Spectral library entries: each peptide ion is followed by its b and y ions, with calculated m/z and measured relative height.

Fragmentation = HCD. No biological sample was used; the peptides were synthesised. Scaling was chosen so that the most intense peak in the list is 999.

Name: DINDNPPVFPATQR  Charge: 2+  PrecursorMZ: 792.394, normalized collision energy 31
175.119	70	y1
229.118	120	b2
303.178	20	y2
343.161	80	b3
404.225	30	y3
458.188	80	b4
458.256	100	y8^2
475.262	20	y4
506.782	709	y9^2
572.231	40	b5
572.315	450	y5
669.284	20	b6
719.383	290	y6
818.452	70	y7
865.405	10	b8
915.505	669	y8
1012.557	999	y9
1109.526	10	b10
1126.600	120	y10
1241.627	50	y11
1355.670	30	y12

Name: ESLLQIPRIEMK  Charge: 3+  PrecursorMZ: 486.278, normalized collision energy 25
147.113	40	y1
217.082	30	b2
278.153	130	y2
330.166	10	b3
387.221	200	y6^2
443.763	460	y7^2
507.792	999	y8^2
564.334	919	y9^2
620.876	300	y10^2
664.392	90	y11^2
773.434	140	y6
886.518	30	y7
1014.576	10	y8

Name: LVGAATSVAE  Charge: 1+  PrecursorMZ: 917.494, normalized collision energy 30
148.060	73	y1
213.160	487	b2
219.098	634	y2
270.181	877	b3
318.166	292	y3
341.218	999	b4
405.198	195	y4
506.246	341	y5
513.303	682	b6
577.283	146	y6
600.335	950	b7
699.404	414	b8
705.341	122	y8
770.441	171	b9

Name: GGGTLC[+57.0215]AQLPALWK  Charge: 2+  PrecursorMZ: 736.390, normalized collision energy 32
115.050	20	b2
147.113	140	y1
172.072	60	b3
273.119	270	b4
333.192	400	y2
386.203	110	b5
446.276	140	y3
517.313	50	y4
543.792	30	y9^2
546.234	30	b6
614.366	999	y5
617.271	20	b7
727.450	260	y6
745.330	30	b8
855.509	150	y7
858.414	30	b9
926.546	370	y8
1026.504	20	b11
1086.576	450	y9
1199.661	80	y10

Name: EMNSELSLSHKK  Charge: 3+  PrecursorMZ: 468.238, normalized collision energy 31
147.113	239	y1
206.637	10	y3^2
250.153	42	y4^2
261.090	42	b2
275.208	198	y2
306.695	73	y5^2
350.211	312	y6^2
406.753	541	y7^2
412.267	198	y3
471.274	187	y8^2
499.299	520	y4
514.790	759	y9^2
571.812	749	y10^2
591.208	31	b5
612.383	333	y5
637.332	94	y11^2
699.415	999	y6
812.499	448	y7
941.541	166	y8
1028.573	52	y9

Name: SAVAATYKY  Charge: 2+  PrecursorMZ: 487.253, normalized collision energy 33
159.076	999	b2
182.081	430	y1
258.145	569	b3
310.176	889	y2
329.182	100	b4
400.219	30	b5
473.239	310	y3
501.267	10	b6
574.287	250	y4
645.324	529	y5
716.361	789	y6
815.430	300	y7
886.467	20	y8

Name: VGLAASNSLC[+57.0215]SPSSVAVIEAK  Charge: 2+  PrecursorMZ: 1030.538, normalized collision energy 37
147.113	480	y1
157.097	220	b2
218.150	999	y2
270.181	949	b3
341.218	380	b4
347.193	619	y3
412.255	160	b5
460.277	889	y4
559.345	519	y5
630.382	809	y6
700.362	80	b8
729.451	170	y7
816.483	90	y8
1000.567	699	y10
1087.599	380	y11
1247.630	340	y12
1360.714	120	y13
1447.746	100	y14
1648.821	130	y16

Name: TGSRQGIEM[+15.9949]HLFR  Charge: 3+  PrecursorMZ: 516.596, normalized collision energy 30
159.076	116	b2
175.119	348	y1
286.669	565	y4^2
294.148	43	b6^2
322.187	536	y2
350.690	130	b7^2
360.187	449	y5^2
402.210	43	b4
415.212	188	b8^2
424.708	43	y6^2
435.271	970	y3
481.250	116	y7^2
488.729	43	b9^2
530.268	58	b5
557.259	174	b10^2
572.330	999	y4
587.290	550	b6
613.801	116	b11^2
695.356	217	y11^2
700.374	478	b7
719.366	275	y5
723.867	362	y12^2
829.416	767	b8
848.408	217	y6
976.452	159	b9

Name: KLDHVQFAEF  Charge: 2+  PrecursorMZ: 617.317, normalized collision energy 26
166.086	220	y1
242.186	20	b2
295.129	110	y2
357.213	30	b3
361.203	50	b6^2
366.166	40	y3
434.737	130	b7^2
470.256	390	b8^2
494.272	60	b4
513.234	60	y4
534.777	999	b9^2
593.341	140	b5
641.293	40	y5
721.399	150	b6
740.361	10	y6
868.468	130	b7
877.420	20	y7
939.505	320	b8
992.447	20	y8
1068.547	200	b9

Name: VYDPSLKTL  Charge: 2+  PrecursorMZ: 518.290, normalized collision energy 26
132.102	213	y1
233.150	67	y2
263.139	333	b2
329.710	146	y6^2
361.245	400	y3
378.166	346	b3
387.224	80	y7^2
561.361	53	y5
658.413	999	y6
773.440	639	y7
936.504	173	y8

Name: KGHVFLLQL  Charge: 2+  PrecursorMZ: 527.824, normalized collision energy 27
132.102	200	y1
186.124	10	b2
260.160	300	y2
285.163	20	b5^2
323.183	60	b3
341.705	230	b6^2
373.245	80	y3
398.247	549	b7^2
422.251	210	b4
462.277	699	b8^2
486.329	20	y4
569.319	180	b5
633.397	30	y5
682.404	629	b6
795.488	999	b7
923.546	260	b8

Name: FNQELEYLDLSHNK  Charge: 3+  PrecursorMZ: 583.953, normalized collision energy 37
147.113	60	y1
199.611	10	y3^2
261.156	410	y2
262.119	310	b2
299.669	40	y5^2
357.182	20	y6^2
390.177	120	b3
398.215	480	y3
413.725	50	y7^2
485.247	649	y4
495.256	70	y8^2
519.220	130	b4
559.777	40	y9^2
598.331	490	y5
616.320	50	y10^2
632.304	60	b5
713.358	999	y6
761.346	70	b6
826.442	539	y7
924.410	20	b7
989.505	390	y8
1118.548	170	y9
1231.632	110	y10
1360.674	40	y11

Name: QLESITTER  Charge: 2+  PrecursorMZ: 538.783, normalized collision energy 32
175.119	200	y1
242.150	120	b2
304.162	50	y2
371.193	50	b3
405.209	210	y3
506.257	999	y4
619.341	300	y5
706.373	759	y6
835.416	959	y7
948.500	110	y8

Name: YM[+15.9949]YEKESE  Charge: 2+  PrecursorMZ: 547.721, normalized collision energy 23
148.060	120	y1
235.092	120	y2
311.106	360	b2
430.678	10	b6^2
466.189	110	y7^2
474.194	110	b7^2
492.230	80	y4
603.212	30	b4
621.273	110	y5
731.307	30	b5
784.336	999	y6
860.349	110	b6
931.371	130	y7
947.382	120	b7